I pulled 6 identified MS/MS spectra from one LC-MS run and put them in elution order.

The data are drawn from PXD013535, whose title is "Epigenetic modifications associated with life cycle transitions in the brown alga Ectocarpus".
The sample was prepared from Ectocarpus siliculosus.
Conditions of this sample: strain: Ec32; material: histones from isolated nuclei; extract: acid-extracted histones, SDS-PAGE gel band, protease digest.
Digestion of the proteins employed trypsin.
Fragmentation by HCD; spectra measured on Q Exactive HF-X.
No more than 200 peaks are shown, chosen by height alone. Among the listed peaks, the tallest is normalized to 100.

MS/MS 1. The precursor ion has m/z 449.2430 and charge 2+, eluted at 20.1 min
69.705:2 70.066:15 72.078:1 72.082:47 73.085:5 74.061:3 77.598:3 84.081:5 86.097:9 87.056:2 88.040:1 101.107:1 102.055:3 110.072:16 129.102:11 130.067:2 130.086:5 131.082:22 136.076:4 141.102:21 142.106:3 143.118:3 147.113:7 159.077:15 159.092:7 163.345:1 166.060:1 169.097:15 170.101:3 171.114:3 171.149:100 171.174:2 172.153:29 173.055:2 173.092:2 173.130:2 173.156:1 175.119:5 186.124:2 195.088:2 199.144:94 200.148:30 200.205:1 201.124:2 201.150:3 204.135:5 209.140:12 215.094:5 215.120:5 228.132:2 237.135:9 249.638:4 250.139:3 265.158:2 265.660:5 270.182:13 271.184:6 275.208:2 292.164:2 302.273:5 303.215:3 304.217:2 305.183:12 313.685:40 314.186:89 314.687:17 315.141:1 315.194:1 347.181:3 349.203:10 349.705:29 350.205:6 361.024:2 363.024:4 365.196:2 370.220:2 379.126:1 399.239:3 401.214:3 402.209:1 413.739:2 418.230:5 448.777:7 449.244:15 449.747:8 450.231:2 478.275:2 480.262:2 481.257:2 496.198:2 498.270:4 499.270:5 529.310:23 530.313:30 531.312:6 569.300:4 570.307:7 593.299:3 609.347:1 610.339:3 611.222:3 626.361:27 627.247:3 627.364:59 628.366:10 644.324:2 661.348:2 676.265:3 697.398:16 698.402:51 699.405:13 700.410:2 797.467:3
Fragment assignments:
72.082  imm. V
73.085  imm. V isotope
74.061  imm. T
84.081  imm. K-NH3
86.097  imm. L/I
88.040  imm. D
101.107  imm. K
110.072  imm. H
129.102  y1-H2O
130.086  y1-NH3
147.113  y1
186.124  y2-H2O
204.135  y2
209.140  a2
237.135  b2
305.183  y3
347.181  b3-H2O
365.196  b3
449.244  precursor^2+
449.747  precursor^2+ isotope
478.275  b4
593.299  b5
644.324  y6-NH3
661.348  y6
Peptide: HVQIDTGK (prob. 90%)
Modifications: none
Theoretical neutral mass: 896.4716 Da
Intensity explained: 16%
Source protein: Metallo-beta-lactamase domain-containing protein (Esi_0058_0122, D7G4W1)
Residues: 257-264
Probable co-eluting peptide: VVAPPERK [z=2] - b2 199.144, b3 270.182, y2 303.215, y4 529.310, y5 626.361, y6 697.398

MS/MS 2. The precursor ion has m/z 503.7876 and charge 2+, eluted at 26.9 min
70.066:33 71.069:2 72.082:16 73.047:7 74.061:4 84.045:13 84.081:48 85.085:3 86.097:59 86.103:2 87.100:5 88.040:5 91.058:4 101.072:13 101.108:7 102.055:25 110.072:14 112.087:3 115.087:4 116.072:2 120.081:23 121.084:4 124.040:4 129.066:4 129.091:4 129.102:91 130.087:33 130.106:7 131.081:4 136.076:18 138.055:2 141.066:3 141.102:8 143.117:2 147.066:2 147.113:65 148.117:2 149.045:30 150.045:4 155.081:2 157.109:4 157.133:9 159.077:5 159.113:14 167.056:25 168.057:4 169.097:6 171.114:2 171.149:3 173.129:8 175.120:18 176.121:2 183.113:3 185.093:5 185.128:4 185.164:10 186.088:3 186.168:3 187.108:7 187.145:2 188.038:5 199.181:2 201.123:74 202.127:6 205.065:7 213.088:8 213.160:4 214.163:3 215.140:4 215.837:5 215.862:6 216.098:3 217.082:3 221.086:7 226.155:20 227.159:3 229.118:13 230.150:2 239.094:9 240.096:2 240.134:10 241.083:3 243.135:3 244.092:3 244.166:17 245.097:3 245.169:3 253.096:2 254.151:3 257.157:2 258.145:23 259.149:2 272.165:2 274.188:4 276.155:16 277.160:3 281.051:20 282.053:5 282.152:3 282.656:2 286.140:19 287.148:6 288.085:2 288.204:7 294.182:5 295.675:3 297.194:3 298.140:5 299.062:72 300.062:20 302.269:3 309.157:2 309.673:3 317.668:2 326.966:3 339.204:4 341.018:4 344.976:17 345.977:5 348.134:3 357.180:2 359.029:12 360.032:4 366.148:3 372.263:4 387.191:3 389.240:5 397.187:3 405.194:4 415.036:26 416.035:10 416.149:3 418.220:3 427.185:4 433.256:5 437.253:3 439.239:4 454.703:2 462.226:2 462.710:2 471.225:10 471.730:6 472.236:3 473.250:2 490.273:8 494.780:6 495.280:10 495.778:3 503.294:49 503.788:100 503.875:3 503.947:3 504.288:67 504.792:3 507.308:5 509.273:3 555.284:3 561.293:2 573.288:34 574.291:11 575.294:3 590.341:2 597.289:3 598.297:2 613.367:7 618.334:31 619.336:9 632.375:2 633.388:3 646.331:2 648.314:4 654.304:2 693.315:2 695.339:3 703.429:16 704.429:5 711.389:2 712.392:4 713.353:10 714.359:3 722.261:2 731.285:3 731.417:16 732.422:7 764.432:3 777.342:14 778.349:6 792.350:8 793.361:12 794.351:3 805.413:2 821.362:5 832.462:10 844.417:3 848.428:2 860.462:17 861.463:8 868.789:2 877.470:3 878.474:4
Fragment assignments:
84.045  imm. E-H2O
84.081  imm. K-NH3
85.085  imm. K-NH3 isotope
86.097  imm. L/I
87.100  imm. L/I isotope
101.072  imm. Q
101.108  imm. K
102.055  imm. E
112.087  imm. R-NH3
129.102  y1-H2O
130.087  y1-NH3
130.106  y1-H2O isotope
136.076  imm. Y
147.113  y1
148.117  y1 isotope
258.145  y2-H2O
259.149  y2-H2O isotope
276.155  y2
277.160  y2 isotope
309.673  b5^2+
389.240  y3
433.256  b3
473.250  b4-NH3
490.273  b4
494.780  precursor-H2O^2+
495.280  precursor-NH3^2+
495.778  precursor-NH3^2+ isotope
503.788  precursor^2+
504.288  precursor^2+ isotope
504.792  precursor^2+ 2nd isotope
590.341  a5
618.334  b5
619.336  b5 isotope
703.429  a6
704.429  a6 isotope
731.417  b6
732.422  b6 isotope
832.462  y7-H2O
860.462  b7
861.463  b7 isotope
Peptide: RYLGQLEK (prob. 98%)
Modifications: none
Theoretical neutral mass: 1005.5607 Da
Intensity explained: 40%
Source protein: biotin carboxylase (ACC, D7G4Z4)
Residues: 488-495

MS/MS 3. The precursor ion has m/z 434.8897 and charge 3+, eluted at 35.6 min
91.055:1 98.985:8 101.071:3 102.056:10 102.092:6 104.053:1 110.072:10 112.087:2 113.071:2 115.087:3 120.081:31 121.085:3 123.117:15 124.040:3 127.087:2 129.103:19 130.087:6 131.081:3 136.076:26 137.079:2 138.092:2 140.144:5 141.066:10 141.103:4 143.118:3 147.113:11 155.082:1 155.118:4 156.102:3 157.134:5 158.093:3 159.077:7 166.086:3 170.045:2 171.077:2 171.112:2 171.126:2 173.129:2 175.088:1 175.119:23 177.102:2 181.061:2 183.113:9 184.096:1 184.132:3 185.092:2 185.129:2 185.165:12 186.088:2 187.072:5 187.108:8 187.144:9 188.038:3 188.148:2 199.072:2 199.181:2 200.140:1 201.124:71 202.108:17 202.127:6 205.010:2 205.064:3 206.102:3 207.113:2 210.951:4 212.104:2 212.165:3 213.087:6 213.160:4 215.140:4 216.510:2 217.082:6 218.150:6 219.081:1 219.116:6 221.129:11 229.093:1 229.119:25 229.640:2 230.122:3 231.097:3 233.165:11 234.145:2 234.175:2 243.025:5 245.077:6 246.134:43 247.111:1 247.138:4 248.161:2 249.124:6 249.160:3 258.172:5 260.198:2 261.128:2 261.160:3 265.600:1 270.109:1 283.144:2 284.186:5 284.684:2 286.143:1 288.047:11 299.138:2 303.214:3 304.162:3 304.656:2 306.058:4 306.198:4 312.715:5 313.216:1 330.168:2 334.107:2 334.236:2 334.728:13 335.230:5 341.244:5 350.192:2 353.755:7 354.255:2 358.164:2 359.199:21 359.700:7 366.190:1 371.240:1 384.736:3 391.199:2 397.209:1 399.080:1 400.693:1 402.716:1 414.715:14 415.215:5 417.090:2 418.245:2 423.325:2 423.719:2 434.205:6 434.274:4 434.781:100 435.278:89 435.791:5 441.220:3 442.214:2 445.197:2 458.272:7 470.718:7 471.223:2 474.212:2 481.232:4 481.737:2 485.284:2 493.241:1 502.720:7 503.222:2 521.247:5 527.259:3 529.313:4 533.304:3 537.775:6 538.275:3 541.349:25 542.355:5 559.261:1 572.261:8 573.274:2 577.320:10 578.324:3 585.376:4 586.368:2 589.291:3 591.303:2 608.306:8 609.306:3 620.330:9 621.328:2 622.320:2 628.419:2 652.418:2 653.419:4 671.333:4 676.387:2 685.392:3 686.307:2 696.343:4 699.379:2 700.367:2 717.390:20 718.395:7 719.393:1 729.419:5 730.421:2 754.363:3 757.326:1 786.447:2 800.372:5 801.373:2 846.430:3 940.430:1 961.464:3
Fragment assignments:
102.056  imm. E
112.087  imm. R-NH3
129.103  y1-H2O
130.087  y1-NH3
147.113  y1
201.124  a2
202.127  a2 isotope
229.119  b2
230.122  b2 isotope
303.214  y2
350.192  y6-H2O^2+
358.164  internal-LDE
359.199  y6^2+
359.700  y6^2+ isotope
414.715  y7-H2O^2+
415.215  y7-H2O^2+ isotope
423.719  y7^2+
481.232  y8^2+
481.737  y8^2+ isotope
533.304  y4
537.775  y9^2+
538.275  y9^2+ isotope
699.379  y6-H2O
700.367  y6-NH3
717.390  y6
718.395  y6 isotope
719.393  y6 2nd isotope
846.430  y7
961.464  y8
Peptide: DLLDEPSTERK (prob. 99%)
Modifications: none
Theoretical neutral mass: 1301.6463 Da
Intensity explained: 22%
Source protein: Uncharacterized protein (Esi_0005_0142, D8LNR0)
Residues: 174-184
Probable co-eluting peptide: ADLGM[Oxidation]EVMHER [z=3] - y1 175.119, b2 187.072, y2 304.162, y3 441.220, y4 572.261, y5 671.333, y6 800.372

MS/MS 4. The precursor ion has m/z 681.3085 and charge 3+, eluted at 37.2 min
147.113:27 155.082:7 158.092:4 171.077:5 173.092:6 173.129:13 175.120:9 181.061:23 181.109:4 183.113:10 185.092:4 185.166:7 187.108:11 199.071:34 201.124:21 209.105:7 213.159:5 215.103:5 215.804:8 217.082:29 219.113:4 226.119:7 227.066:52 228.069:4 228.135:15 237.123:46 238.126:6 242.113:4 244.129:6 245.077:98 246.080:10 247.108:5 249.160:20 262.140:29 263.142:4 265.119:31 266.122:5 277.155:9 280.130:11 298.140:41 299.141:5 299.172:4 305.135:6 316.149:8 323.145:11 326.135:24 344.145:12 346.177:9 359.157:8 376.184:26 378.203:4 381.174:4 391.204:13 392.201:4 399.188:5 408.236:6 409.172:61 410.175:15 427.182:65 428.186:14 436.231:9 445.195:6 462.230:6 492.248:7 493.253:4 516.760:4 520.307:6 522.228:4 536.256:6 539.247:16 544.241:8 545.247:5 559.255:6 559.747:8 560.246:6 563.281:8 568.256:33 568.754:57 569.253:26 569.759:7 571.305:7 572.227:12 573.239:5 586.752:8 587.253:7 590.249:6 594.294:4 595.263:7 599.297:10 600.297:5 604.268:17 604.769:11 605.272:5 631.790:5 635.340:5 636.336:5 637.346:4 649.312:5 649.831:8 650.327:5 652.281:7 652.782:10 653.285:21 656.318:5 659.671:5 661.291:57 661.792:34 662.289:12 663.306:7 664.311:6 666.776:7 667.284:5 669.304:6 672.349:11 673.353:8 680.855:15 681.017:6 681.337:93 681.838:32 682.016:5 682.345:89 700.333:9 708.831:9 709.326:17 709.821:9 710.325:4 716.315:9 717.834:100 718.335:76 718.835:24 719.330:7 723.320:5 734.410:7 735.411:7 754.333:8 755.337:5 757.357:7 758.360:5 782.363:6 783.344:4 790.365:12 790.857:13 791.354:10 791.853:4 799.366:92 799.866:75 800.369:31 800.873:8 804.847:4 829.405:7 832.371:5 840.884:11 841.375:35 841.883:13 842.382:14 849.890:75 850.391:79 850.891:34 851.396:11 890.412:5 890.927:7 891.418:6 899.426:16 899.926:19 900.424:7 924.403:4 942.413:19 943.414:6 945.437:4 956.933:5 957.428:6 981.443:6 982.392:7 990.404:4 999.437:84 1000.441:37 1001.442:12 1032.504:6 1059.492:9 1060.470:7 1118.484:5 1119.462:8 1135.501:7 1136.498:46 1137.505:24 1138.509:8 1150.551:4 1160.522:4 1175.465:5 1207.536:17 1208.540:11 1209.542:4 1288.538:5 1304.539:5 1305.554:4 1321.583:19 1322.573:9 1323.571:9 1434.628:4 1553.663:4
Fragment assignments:
147.113  y1
173.129  internal-VT-CO
181.109  internal-AH-CO
183.113  internal-VT-H2O
187.108  internal-DV-CO
201.124  internal-VT
209.105  internal-AH
215.103  internal-DV
217.082  a2
227.066  b2-H2O
228.069  b2-H2O isotope
228.135  internal-IN
237.123  internal-TY-CO
238.126  internal-TY-CO isotope
244.129  y2-H2O
245.077  b2
246.080  b2 isotope
247.108  internal-TY-H2O
249.160  internal-YI-CO
262.140  y2
263.142  y2 isotope
265.119  internal-TY
266.122  internal-AHG
277.155  internal-YI
299.172  internal-INA
316.149  a3
323.145  internal-NAH
326.135  b3-H2O
344.145  b3
359.157  y3-NH3
376.184  y3
378.203  internal-TYI
427.182  b4-H2O
428.186  b4-H2O isotope
436.231  internal-INAH
445.195  b4
492.248  internal-TYIN
493.253  internal-TYIN isotope
539.247  y4
559.747  y10-H2O^2+
560.246  y10-H2O^2+ isotope
568.754  y10^2+
569.253  y10^2+ isotope
569.759  y10^2+ 2nd isotope
590.249  b5-H2O
595.263  y11-H2O^2+
604.268  y11^2+
604.769  y11^2+ isotope
605.272  y11^2+ 2nd isotope
652.281  y12-H2O^2+
652.782  y12-NH3^2+
653.285  y5
661.291  y12^2+
661.792  y12^2+ isotope
662.289  y12^2+ 2nd isotope
708.831  y13-H2O^2+
709.326  y13-NH3^2+
709.821  y13-NH3^2+ isotope
710.325  y13-NH3^2+ 2nd isotope
717.834  y13^2+
718.335  y13^2+ isotope
718.835  y13^2+ 2nd isotope
719.330  y13^2+ 3rd isotope
754.333  y6
755.337  y6 isotope
790.365  y14-H2O^2+
790.857  y14-NH3^2+
791.354  y14-NH3^2+ isotope
791.853  y14-NH3^2+ 2nd isotope
799.366  y14^2+
799.866  y14^2+ isotope
800.369  y14^2+ 2nd isotope
800.873  y14^2+ 3rd isotope
840.884  y15-H2O^2+
841.375  y7
842.382  y7 isotope
849.890  y15^2+
850.391  y15^2+ isotope
850.891  y15^2+ 2nd isotope
851.396  y15^2+ 3rd isotope
890.412  y16-H2O^2+
899.426  y16^2+
899.926  y16^2+ isotope
900.424  y16^2+ 2nd isotope
924.403  y8-H2O
942.413  y8
943.414  y8 isotope
956.933  y17^2+
957.428  y17^2+ isotope
999.437  y9
1000.441  y9 isotope
1001.442  y9 2nd isotope
1118.484  y10-H2O
1119.462  y10-NH3
1136.498  y10
1137.505  y10 isotope
1138.509  y10 2nd isotope
1207.536  y11
1208.540  y11 isotope
1209.542  y11 2nd isotope
1304.539  y12-NH3
1321.583  y12
Peptide: EDVTYINAHGTSTNYNDK (prob. 99%)
Modifications: none
Theoretical neutral mass: 2040.9025 Da
Intensity explained: 68%
Source protein: Nodulation protein E (KAS, D8LBL8)
Residues: 298-315

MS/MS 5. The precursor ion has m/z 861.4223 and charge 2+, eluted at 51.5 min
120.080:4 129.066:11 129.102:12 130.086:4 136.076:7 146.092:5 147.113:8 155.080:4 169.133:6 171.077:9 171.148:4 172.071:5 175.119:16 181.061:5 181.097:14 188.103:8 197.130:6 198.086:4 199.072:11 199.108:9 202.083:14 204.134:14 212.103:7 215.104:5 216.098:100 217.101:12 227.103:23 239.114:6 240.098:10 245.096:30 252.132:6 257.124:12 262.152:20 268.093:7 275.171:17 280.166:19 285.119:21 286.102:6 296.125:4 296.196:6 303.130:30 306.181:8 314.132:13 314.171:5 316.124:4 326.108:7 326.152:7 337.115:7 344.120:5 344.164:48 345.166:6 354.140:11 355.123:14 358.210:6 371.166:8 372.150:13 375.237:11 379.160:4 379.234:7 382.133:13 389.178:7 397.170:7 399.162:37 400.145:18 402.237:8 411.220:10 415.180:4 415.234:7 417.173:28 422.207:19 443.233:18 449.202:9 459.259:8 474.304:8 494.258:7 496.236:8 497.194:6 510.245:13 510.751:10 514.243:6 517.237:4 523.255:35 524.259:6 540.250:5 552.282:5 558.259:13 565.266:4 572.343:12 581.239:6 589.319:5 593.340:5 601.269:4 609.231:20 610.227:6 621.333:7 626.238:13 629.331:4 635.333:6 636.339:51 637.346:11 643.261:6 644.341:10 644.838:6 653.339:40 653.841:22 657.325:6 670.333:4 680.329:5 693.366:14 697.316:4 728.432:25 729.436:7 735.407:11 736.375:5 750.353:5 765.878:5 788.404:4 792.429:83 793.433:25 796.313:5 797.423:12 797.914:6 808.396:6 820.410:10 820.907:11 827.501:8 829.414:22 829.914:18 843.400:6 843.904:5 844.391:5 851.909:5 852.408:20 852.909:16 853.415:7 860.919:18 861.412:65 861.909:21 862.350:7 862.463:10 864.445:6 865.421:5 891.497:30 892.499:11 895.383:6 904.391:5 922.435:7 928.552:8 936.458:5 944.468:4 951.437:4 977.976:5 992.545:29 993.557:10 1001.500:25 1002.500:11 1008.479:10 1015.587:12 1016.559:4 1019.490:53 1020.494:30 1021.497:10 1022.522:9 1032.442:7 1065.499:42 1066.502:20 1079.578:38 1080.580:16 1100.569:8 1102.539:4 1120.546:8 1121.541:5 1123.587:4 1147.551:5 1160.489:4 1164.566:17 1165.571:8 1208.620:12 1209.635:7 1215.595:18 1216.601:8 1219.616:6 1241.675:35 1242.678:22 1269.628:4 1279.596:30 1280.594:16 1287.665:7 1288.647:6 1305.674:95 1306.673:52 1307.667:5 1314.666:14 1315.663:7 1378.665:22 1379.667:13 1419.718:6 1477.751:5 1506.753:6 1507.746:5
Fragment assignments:
129.066  internal-AG
129.102  y1-H2O
130.086  y1-NH3
147.113  y1
188.103  a2
198.086  b2-H2O
199.072  b2-NH3
199.108  internal-PE-CO
202.083  internal-NS
204.134  y2
212.103  internal-NP
216.098  b2
217.101  b2 isotope
227.103  internal-PE
275.171  y3
285.119  b3-H2O
286.102  b3-NH3
296.125  internal-PES-H2O
303.130  b3
314.132  internal-PES
316.124  internal-NSN
358.210  y4-CH4SO
389.178  a4
399.162  b4-H2O
400.145  b4-NH3
415.180  internal-PEST
417.173  b4
422.207  y4
459.259  y5-CH4SO
523.255  y5
524.259  y5 isotope
572.343  y6-CH4SO
626.238  b6-NH3
636.339  y6
637.346  y6 isotope
644.341  y13-H2O^2+
644.838  y13-H2O^2+ isotope
653.339  y13^2+
653.841  y13^2+ isotope
728.432  y8-CH4SO
729.436  y8-CH4SO isotope
735.407  y7
792.429  y8
793.433  y8 isotope
827.501  y9-CH4SO
891.497  y9
892.499  y9 isotope
928.552  y10-CH4SO
992.545  y10
993.557  y10 isotope
1079.578  y11
1080.580  y11 isotope
1208.620  y12
1241.675  y13-CH4SO
1242.678  y13-CH4SO isotope
1287.665  y13-H2O
1288.647  y13-NH3
1305.674  y13
1306.673  y13 isotope
1307.667  y13 2nd isotope
1419.718  y14
1506.753  y15
1507.746  y15 isotope
Peptide: TNSNPESTVGVLTM[Oxidation]AGK (prob. 99%)
Modifications: oxidation on M14
Theoretical neutral mass: 1720.8302 Da
Intensity explained: 46%
Source protein: VWFA domain-containing protein (Esi_0128_0055, D8LDZ0)
Residues: 35-51
Probable co-eluting peptide: M[Oxidation]PVVDVGGSQM[Oxidation]DVISR [z=2] - y1 175.119, b2 245.096, y2 262.152, b3 344.164, y3 375.237, b4 443.233, y4 474.304, b5 558.259, b6 657.325, y9 1008.479, y10 1065.499, y11 1164.566, y12 1279.596, y13 1378.665

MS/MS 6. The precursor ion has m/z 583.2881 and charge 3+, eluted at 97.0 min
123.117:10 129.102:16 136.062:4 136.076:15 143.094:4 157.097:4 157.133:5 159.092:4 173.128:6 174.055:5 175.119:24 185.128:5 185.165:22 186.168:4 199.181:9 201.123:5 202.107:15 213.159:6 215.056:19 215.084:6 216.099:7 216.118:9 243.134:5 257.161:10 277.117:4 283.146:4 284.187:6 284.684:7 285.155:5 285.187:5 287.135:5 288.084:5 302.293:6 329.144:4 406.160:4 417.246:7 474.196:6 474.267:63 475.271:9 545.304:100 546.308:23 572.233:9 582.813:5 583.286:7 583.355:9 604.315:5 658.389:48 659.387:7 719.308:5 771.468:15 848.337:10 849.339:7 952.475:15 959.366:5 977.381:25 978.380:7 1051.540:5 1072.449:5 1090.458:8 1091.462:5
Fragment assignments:
129.102  internal-GV-CO
157.097  internal-GV
157.133  internal-LA-CO
175.119  y1
185.128  internal-LA
243.134  internal-EL
257.161  a4
277.117  internal-FE
285.155  b4
287.135  y2-NH3
288.084  internal-DGD
329.144  internal-GGVD
406.160  internal-FEE
417.246  y3
474.267  y4
475.271  y4 isotope
545.304  y5
546.308  y5 isotope
572.233  b7
583.286  precursor^3+
658.389  y6
659.387  y6 isotope
719.308  b8
771.468  y7
848.337  b9
849.339  b9 isotope
959.366  b10-H2O
977.381  b10
978.380  b10 isotope
1072.449  b11-H2O
1090.458  b11
1091.462  b11 isotope
Peptide: AGGVDGDFEELLAGLER (prob. 99%)
Modifications: none
Theoretical neutral mass: 1746.8424 Da
Intensity explained: 67%
Source protein: Transcription antitermination protein (Esi_0105_0045, D7FH57)
Residues: 743-759